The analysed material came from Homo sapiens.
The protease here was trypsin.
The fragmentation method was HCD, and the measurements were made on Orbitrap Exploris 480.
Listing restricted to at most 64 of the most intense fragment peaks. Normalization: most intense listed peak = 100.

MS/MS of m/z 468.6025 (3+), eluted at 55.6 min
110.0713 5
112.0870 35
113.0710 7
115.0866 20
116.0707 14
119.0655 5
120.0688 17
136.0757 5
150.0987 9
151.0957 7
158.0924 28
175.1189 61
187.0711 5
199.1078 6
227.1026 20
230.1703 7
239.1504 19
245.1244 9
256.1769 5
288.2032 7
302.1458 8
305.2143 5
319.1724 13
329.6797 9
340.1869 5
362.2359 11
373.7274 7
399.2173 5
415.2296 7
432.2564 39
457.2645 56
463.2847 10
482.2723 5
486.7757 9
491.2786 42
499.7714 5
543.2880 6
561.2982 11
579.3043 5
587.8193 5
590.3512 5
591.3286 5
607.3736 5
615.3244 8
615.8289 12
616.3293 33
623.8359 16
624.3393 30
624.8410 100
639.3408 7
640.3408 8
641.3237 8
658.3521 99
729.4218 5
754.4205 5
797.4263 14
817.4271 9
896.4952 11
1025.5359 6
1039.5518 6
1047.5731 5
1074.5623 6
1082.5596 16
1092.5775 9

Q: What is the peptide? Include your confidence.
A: (+304.21)-GEVRPELGSR [confident]

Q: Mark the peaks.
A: {"imm. R-NH3": 112.0870, "y1-NH3": 158.0924, "y1": 175.1189, "int PE-CO": 199.1078, "int PE": 227.1026, "y2-NH3": 245.1244, "int VR": 256.1769, "y3-NH3": 302.1458, "cleaved tag": 305.2143, "y3": 319.1724, "y6++": 329.6797, "int PEL": 340.1869, "b1": 362.2359, "b4++": 373.7274, "y7-NH3++": 399.2173, "y4-NH3": 415.2296, "y4": 432.2564, "y8++": 457.2645, "a2": 463.2847, "int EVRP": 482.2723, "b6++": 486.7757, "b2": 491.2786, "y5-H2O": 543.2880, "y5": 561.2982, "b3": 590.3512, "y6-H2O": 640.3408, "y6-NH3": 641.3237, "y6": 658.3521, "b4-NH3": 729.4218, "y7-NH3": 797.4263, "y8-NH3": 896.4952, "y9-NH3": 1025.5359}

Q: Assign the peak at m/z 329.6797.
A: m/z 329.6797, ion y6++, the last 6 residues (PELGSR), charge 2+.